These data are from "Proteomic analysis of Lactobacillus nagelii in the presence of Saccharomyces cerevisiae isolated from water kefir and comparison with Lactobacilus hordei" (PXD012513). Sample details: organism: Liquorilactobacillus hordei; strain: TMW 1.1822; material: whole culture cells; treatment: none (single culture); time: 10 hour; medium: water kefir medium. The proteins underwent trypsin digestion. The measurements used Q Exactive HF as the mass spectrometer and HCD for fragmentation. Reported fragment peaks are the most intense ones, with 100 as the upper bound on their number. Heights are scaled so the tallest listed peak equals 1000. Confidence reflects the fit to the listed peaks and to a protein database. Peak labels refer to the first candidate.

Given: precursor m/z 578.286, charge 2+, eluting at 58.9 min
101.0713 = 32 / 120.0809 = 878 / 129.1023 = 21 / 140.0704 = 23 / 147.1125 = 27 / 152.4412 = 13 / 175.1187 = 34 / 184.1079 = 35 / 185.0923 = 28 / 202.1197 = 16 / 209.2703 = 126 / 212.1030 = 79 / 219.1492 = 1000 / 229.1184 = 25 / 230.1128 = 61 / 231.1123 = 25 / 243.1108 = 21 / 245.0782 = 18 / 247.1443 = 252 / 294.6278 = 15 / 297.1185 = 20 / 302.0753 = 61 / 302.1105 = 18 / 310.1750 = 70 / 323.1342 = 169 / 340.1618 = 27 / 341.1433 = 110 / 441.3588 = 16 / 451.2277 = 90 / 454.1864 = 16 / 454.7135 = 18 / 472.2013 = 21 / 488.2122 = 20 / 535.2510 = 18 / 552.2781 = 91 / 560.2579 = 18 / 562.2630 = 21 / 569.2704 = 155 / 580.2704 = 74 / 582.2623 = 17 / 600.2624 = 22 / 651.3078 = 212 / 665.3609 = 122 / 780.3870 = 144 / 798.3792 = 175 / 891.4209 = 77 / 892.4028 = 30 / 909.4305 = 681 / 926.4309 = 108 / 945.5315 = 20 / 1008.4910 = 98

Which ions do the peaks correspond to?
101.07: immonium Q
120.08: immonium F
129.10: y1-H2O
147.11: y1
219.15: a2
229.12: int(VE)
243.11: int(NQ)
245.08: int(ED)
247.14: b2
310.18: y2
472.20: int(EDLN)
535.25: y4-NH3
552.28: y4
665.36: y5
780.39: y6
891.42: y7-H2O
892.40: y7-NH3
909.43: y7
1008.49: y8

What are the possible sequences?
FVEDLNQYK (confidence 0.99)
Likely interfering peptide: QTQFAEFER (2+), giving y1 175.12, b2 230.11, y3 451.23, y4 580.27, y5 651.31, y6 798.38, y7 926.43